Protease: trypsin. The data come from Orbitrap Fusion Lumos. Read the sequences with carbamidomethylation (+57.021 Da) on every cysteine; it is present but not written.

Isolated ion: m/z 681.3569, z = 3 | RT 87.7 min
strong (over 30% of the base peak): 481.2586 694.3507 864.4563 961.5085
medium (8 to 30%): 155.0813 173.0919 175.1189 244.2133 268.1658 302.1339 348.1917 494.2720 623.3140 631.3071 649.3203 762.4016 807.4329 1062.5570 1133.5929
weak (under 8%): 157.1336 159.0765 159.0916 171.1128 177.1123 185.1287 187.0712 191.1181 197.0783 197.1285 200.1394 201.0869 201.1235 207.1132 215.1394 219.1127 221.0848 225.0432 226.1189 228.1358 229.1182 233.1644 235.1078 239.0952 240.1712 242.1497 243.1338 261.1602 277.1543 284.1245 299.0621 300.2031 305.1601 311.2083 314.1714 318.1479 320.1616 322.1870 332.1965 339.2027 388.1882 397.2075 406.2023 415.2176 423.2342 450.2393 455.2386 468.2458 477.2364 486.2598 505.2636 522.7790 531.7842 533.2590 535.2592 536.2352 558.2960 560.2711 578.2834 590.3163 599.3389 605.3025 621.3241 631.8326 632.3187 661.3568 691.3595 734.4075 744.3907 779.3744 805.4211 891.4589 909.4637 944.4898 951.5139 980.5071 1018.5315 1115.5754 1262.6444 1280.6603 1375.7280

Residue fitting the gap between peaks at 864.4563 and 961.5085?
The residue mass of proline (P) is 97.0528, which matches the gap of 97.0522.

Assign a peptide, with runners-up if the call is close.
TAELYALFATPGLAEATFR
ID confidence: firm
Could also be: n/a

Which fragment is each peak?
y9 961.5085
y8 864.4563
y9^2 481.2586
y6 694.3507
b2 173.0919
y5 623.3140
b2-H2O 155.0813
b3 302.1339
y4 494.2720
y7 807.4329
b7 762.4016
b6 649.3203
int PGL 268.1658
y10 1062.5570
int LYA 348.1917
y11 1133.5929
y1 175.1189
b6-H2O 631.3071
b7-H2O 744.3907
b4 415.2176
y11-H2O 1115.5754
b8 909.4637
int AE 201.0869
int YA 235.1078
int AELY 477.2364
int PGLA 339.2027
int FA 219.1127
y12 1280.6603
y12-H2O 1262.6444
int PGLAE 468.2458
int AEL 314.1714
y10-H2O^2 522.7790
y3 423.2342
y9-NH3 944.4898
y10^2 531.7842
y15-H2O^2 805.4211
y11-H2O^2 558.2960
a7 734.4075
int LF 261.1602
int AL-CO 157.1336
int FA-CO 191.1181
y12-NH3^2 632.3187
int EL-CO 215.1394
int GL 171.1128
int FAT 320.1616
b5-H2O 560.2711
int EL 243.1338
b4-H2O 397.2075
b5 578.2834
y2 322.1870
int LY 277.1543
y12-H2O^2 631.8326
y13-H2O 1375.7280
int YA-CO 207.1132
int GLA 242.1497
b3-H2O 284.1245
int AL 185.1287
int ALF 332.1965
int LF-CO 233.1644
y2-NH3 305.1601
b8-H2O 891.4589
y5-H2O 605.3025
b9 980.5071
a6 621.3241